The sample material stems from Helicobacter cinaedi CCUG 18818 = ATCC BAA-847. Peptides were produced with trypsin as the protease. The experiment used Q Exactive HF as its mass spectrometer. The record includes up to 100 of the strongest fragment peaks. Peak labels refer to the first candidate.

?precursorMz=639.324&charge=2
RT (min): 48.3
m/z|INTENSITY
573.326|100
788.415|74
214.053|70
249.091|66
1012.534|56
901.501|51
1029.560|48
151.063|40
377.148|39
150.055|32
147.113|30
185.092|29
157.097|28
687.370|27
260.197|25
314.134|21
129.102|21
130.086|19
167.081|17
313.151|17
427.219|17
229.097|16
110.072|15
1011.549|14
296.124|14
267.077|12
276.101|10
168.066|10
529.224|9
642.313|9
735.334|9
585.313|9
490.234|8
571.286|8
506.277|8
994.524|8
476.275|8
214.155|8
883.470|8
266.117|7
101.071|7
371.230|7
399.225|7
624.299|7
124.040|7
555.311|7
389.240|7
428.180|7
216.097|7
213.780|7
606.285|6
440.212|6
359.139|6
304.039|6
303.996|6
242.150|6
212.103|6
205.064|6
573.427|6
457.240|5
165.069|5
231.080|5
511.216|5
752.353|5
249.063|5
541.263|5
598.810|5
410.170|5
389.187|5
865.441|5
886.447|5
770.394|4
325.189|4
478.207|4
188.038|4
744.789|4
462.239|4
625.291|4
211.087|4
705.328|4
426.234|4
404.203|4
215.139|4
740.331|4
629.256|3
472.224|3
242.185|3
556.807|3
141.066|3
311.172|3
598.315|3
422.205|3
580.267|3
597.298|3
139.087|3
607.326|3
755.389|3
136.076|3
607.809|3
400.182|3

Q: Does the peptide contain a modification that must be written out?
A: Yes, it carries oxidation on M2.

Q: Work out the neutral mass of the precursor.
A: Multiplying (m/z − 1.00728) by 2 gives a neutral mass of 1276.633 Da.

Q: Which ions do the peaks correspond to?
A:
147.113,y1
260.197,y2
389.240,y3
476.275,y4
573.326,y5
687.370,y6
788.415,y7
901.501,y8
1029.560,y9
249.091,b2
377.148,b3
490.234,b4
705.328,b6
129.102,y1-H2O
130.086,y1-NH3
242.185,y2-H2O
371.230,y3-H2O
555.311,y5-H2O
1011.549,y9-H2O
1012.534,y9-NH3
506.277,y9-H2O++
185.092,b2-CH4SO
231.080,b2-H2O
313.151,b3-CH4SO
359.139,b3-H2O
426.234,b4-CH4SO
472.224,b4-H2O
462.239,a4
607.326,precursor-CH4SO++
212.103,int. NP
214.155,int. QL-CO
215.139,int. LT
216.097,int. TN
242.150,int. QL
276.101,int. M(ox)Q
296.124,int. PSE-H2O
314.134,int. PSE
389.187,int. M(ox)QL
400.182,int. TNPS
427.219,int. PSEI
428.180,int. NPSE
457.240,int. QLTN
101.071,immonium Q

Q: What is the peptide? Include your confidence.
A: {"TM(ox)QLTNPSEIK": "very high, 99%"}

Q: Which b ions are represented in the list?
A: b2, b3, b4 and b6.